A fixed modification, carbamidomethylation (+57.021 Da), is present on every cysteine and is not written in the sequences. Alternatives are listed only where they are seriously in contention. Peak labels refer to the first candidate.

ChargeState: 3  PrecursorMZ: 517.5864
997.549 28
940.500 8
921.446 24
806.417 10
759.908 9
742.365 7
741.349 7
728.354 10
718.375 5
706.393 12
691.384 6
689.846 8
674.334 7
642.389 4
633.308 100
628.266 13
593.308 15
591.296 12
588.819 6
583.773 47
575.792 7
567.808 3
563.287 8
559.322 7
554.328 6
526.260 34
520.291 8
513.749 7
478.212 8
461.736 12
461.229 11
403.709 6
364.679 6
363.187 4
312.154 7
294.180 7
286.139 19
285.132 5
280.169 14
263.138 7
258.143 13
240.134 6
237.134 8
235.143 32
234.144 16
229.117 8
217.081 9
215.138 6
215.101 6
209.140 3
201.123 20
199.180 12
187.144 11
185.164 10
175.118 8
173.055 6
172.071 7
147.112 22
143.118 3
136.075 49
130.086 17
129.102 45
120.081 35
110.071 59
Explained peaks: 120.081 = imm F | 173.055 = b2 | 258.143 = a3 | 280.169 = y4++ | 286.139 = b3 | 461.736 = y7++ | 526.260 = y8++ | 559.322 = y4 | 583.773 = y9++ | 633.308 = y10++ | 689.846 = y11++
ID: DGIVDETFDLRRD
Confidence in the match: 99%
Matched intensity: 32%
Cleavages seen: 6 of 12
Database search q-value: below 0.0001

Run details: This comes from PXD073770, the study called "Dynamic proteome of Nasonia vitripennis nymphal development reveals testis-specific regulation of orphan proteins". Source species: Nasonia vitripennis. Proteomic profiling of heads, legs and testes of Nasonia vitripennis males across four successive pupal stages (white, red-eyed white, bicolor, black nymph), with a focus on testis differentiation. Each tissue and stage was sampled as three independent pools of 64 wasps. Enzyme used for proteolysis: trypsin. Instrument | Q Exactive HF.